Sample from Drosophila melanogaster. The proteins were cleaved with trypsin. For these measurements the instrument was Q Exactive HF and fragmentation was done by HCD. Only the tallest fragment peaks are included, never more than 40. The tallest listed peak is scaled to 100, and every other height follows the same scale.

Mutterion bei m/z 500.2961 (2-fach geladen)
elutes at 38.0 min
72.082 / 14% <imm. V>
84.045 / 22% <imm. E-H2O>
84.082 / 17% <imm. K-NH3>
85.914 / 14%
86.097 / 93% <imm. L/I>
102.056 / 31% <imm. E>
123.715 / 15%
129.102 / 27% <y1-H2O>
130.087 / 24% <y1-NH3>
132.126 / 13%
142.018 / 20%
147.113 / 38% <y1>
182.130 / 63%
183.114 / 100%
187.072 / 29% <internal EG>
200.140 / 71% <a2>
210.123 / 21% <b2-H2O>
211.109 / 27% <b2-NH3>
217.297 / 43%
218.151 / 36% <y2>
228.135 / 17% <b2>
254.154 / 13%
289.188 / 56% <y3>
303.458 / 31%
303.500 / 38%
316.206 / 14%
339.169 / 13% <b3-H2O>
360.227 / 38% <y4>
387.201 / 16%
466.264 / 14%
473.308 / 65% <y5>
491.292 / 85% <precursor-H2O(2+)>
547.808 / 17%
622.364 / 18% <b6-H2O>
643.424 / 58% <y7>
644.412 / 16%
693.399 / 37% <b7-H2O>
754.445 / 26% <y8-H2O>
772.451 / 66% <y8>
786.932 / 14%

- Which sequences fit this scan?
  QVEGILAAAK
Confidence in the match: firm

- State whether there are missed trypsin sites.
  Count: 0.

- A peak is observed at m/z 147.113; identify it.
  m/z 147.113, ion y1, the last residue (K), charge 1+.